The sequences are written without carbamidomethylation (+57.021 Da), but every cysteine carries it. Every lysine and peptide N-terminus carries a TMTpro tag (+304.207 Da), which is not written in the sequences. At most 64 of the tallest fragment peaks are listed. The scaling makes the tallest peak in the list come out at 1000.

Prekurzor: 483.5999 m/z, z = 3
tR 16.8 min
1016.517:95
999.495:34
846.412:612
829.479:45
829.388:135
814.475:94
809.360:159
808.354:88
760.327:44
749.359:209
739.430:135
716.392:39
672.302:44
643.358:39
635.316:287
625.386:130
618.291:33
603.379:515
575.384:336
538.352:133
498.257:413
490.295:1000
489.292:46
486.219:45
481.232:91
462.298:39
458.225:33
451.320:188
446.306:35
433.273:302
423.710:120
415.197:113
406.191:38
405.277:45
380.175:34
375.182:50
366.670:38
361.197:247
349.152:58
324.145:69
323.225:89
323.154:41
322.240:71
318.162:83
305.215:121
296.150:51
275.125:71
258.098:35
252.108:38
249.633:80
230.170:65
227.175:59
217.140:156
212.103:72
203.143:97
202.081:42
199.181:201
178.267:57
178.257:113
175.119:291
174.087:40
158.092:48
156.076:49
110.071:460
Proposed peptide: QGLPNHHWR
Confidence: 0.99
Could also be: none close
PTMs: only the fixed ones
Molecular formula: C59[13C]7H98N20[15N]2O15
Theoretical neutral mass: 1447.7758 Da
Matched intensity: 73%
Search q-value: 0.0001
Neutral mass: 1447.778 Da
Marked peaks: immonium H = 110.071, y1-NH3 = 158.092, y1 = 175.119, internal PN = 212.103, y3^2 = 249.633, internal NH = 252.108, internal HH = 275.125, internal HW-CO = 296.150, tag ion = 305.215, y4^2 = 318.162, internal HW = 324.145, y2 = 361.197, y5-NH3^2 = 366.670, y5^2 = 375.182, a1 = 405.277, y6-NH3^2 = 415.197, y6^2 = 423.710, b1 = 433.273, a2 = 462.298, y3-NH3 = 481.232, internal PNHH = 486.219, b2 = 490.295, y3 = 498.257, a3 = 575.384, b3 = 603.379, y4-NH3 = 618.291, y4 = 635.316, internal PNHHW = 672.302, y5 = 749.359, b5 = 814.475, y6-NH3 = 829.388, y6 = 846.412, y8-NH3 = 999.495, y8 = 1016.517

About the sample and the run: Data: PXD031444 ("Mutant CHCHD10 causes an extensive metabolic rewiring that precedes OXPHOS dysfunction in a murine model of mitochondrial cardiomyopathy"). The sample analysed here came from Mus musculus. Experimental condition: material: heart. The protease here was trypsin. Setup: Orbitrap Fusion Lumos, HCD.